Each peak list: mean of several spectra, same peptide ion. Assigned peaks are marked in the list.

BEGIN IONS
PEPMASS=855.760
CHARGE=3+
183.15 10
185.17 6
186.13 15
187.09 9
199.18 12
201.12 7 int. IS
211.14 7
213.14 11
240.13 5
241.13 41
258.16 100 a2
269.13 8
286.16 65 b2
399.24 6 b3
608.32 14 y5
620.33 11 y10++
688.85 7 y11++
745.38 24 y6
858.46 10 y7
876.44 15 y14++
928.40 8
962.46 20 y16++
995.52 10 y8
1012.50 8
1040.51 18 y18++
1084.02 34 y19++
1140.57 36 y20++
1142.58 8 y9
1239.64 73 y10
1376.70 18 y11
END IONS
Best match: WVISGVGDMMLHPFHIHGTQFR
Chance of being right: 0.99
Explained intensity: 77% | Bonds covered: 12 of 21 | Order taken from the database: W1-V2, G5-V6, G7-D8, M9-L11, G18-R22

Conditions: The specimen is from Escherichia coli. Tandem mass spectra were obtained by HCD.